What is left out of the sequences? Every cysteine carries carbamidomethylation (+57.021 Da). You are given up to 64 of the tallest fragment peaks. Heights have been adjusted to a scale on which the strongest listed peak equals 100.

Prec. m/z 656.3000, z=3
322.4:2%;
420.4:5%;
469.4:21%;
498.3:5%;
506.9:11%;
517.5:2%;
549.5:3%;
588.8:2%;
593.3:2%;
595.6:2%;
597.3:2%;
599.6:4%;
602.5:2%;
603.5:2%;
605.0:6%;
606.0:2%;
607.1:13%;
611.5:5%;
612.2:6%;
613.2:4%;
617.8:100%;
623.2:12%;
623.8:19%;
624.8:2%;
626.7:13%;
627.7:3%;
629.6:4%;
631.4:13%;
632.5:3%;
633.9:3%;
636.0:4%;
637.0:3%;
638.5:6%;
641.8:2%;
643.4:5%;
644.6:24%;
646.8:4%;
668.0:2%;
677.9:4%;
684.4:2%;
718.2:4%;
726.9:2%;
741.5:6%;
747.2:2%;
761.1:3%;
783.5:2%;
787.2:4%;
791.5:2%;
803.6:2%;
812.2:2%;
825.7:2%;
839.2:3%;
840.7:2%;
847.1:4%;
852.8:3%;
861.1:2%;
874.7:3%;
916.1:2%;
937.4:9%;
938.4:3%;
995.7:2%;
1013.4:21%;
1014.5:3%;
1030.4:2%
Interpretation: QQEEERTEPVGSS[Phospho]ALAR, 0.65; alternatively QQEEERTEPVGS[Phospho]SALAR, 0.35
Precursor neutral mass: 1965.878 Da
Assigned peaks (top candidate): y9++ (469.4), b4-NH3 (498.3), b8-H2O++ (506.9), parent-H3PO4+++ (623.8), y7-H3PO4 (643.4), b5 (644.6), y6 (684.4), y13++ (726.9), y7 (741.5), y9 (937.4), y9 isotope (938.4), b8-NH3 (1013.4), b8-NH3 isotope (1014.5)

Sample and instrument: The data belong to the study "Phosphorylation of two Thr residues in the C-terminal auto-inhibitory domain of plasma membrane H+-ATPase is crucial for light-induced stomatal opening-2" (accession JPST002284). The sample is from Arabidopsis thaliana. The sample: material: guard cell protoplasts; extract: phosphopeptide enrichment (HAMMOC titania). Protease used: trypsin. Analysis was carried out on LTQ Orbitrap. Fragment m/z values are accurate only to about 0.5.